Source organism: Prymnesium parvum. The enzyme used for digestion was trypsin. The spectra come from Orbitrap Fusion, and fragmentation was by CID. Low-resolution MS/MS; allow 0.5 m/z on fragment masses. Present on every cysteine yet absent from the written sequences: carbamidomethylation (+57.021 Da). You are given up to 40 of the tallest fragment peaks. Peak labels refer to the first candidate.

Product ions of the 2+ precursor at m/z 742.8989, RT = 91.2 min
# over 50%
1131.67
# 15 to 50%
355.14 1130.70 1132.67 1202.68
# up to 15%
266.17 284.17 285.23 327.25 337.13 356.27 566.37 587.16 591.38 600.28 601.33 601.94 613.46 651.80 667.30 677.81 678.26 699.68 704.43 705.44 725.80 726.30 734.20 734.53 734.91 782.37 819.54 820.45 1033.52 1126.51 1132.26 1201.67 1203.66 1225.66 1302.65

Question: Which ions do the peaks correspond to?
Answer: 266.17 b3-18 | 284.17 b3 | 327.25 a4 | 337.13 b4-18 | 355.14 b4 | 591.38 y5 | 601.33 y11^2 | 704.43 y6 | 819.54 y7 | 1033.52 y9 | 1126.51 a11 | 1130.70 y10 | 1201.67 y11

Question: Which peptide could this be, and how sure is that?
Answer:
1. SPVAPDVDLPYLAK (near certain, 99%)

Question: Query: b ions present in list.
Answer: b3 and b4.

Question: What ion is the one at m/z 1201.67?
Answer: m/z 1201.67, ion y11, the last 11 residues (APDVDLPYLAK), charge 1+.

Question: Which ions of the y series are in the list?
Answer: y5, y6, y7, y9, y10 and y11.

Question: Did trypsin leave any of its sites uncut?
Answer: The peptide contains none.